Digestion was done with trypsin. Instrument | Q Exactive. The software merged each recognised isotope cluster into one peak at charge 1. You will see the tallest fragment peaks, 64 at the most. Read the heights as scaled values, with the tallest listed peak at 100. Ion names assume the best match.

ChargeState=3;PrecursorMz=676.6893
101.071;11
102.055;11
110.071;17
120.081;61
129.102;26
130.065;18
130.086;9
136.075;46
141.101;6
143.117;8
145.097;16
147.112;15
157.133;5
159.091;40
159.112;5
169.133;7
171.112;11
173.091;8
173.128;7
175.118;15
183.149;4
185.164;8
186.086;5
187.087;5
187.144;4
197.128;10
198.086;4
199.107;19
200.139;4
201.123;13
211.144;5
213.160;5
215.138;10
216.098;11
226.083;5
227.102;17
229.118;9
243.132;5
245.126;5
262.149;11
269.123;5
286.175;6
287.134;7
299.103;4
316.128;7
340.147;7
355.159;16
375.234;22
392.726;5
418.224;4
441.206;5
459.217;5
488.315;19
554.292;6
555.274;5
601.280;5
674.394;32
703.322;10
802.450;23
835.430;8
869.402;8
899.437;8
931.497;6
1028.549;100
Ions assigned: imm Q (101.071), imm E (102.055), a2+ (145.097), imm W (159.091), b2+ (173.091), IS-CO internal (173.128), y1+ (175.118), LP-CO internal (183.149), AN internal (186.086), NT-H2O internal (198.086), PE-CO internal (199.107), IS internal (201.123), LP internal (211.144), EL-CO internal (215.138), NT internal (216.098), PE internal (227.102), EL internal (243.132), y2-NH3+ (245.126), y2+ (262.149), b3-H2O+ (269.123), TAL internal (286.175), b3+ (287.134), WE internal (316.128), PEQ internal (355.159), y3+ (375.234), y6-H2O++ (392.726), b5-H2O+ (441.206), b5+ (459.217), y4+ (488.315), b6-H2O+ (554.292), b6-NH3+ (555.274), y5+ (674.394), y6+ (802.450), b8-H2O+ (869.402), y7+ (931.497), y8+ (1028.549)
Top hit: TANTALWELPEQWIISR (0.99)
Precursor error: -0.8 ppm
Matched intensity: 60%
Measured neutral mass: 2027.046 Da
Order not shown by the fragments: T1-A2, T4-A5, L6-L9